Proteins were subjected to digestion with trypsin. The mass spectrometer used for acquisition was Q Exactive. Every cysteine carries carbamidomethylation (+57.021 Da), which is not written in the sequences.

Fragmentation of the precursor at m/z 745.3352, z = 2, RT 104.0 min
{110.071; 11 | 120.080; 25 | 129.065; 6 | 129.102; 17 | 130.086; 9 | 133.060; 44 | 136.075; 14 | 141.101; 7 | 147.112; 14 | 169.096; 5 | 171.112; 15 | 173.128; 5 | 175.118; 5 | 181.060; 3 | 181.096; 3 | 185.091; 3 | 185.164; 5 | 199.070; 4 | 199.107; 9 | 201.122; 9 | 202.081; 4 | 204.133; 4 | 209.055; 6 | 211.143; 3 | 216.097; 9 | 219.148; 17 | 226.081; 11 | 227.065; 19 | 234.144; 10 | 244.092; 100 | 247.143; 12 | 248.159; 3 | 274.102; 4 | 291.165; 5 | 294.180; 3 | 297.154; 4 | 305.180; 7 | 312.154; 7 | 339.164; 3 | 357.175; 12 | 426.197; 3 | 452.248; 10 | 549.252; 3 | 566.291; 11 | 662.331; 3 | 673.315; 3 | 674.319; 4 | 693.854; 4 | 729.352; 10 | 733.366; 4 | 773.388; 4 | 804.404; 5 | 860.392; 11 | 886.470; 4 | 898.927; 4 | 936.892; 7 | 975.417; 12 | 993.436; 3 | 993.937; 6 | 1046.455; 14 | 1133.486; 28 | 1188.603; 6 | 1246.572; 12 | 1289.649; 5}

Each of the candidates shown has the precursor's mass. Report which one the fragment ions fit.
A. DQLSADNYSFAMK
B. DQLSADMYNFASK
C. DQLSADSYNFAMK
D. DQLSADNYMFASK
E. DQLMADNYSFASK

Choose B, DQLSADMYNFASK.

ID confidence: 99%
Fragment annotation: 120.080 (immonium F), 129.102 (y1-H2O), 130.086 (y1-NH3), 136.075 (immonium Y), 147.112 (y1), 173.128 (int(LS-CO)), 201.122 (int(LS)), 216.097 (a2), 226.081 (b2-H2O), 227.065 (b2-NH3), 234.144 (y2), 244.092 (b2), 274.102 (int(SAD)), 305.180 (y3), 339.164 (b3-H2O), 357.175 (b3), 426.197 (b4-H2O), 452.248 (y4), 566.291 (y5), 729.352 (y6), 860.392 (y7), 975.417 (y8), 1046.455 (y9), 1133.486 (y10), 1246.572 (y11)